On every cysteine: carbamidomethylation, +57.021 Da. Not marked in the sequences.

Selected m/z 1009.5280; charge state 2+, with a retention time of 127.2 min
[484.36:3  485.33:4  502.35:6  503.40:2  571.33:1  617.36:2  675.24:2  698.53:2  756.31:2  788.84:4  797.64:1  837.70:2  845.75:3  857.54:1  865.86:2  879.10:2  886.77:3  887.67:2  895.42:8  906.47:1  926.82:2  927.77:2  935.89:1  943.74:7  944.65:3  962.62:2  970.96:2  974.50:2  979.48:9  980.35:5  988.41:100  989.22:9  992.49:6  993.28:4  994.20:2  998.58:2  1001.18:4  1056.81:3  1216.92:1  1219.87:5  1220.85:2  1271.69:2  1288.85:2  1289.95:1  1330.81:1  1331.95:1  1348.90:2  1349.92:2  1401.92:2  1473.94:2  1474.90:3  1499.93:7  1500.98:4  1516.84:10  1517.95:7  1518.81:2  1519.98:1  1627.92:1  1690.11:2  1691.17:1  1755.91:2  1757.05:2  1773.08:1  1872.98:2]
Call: (+43.01)-WVNGGIEYIGRIDQQVK (90%)
Calculated monoisotopic mass: 2017.0381 Da | Intensity explained: 29% | Backbone bonds with an ion: 9 of 16 | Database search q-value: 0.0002 | Species: Bacillus subtilis | Observed mass: 2017.041 Da
Peak annotations: 484.36 -> y4-H2O, 485.33 -> y4-NH3, 502.35 -> y4, 503.40 -> y4 isotope, 675.24 -> y11 2+, 788.84 -> y14 2+, 845.75 -> y15 2+, 886.77 -> y7, 887.67 -> y7 isotope, 895.42 -> y16 2+, 943.74 -> y8, 1056.81 -> y9, 1219.87 -> y10, 1220.85 -> y10 isotope, 1348.90 -> y11, 1499.93 -> b13-NH3, 1516.84 -> b13, 1517.95 -> b13 isotope, 1690.11 -> y15, 1691.17 -> y15 isotope

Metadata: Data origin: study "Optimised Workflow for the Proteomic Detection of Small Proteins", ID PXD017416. The sample was sourced from Bacillus subtilis subsp. subtilis str. 168. Recorded for this sample: strain: 168 trp+; material: cells; extract: Lys-C digest; method: LTQ Orbitrap Elite, CID. Ion dissociation was performed by CID. Expect fragment mass errors of up to 0.5 m/z.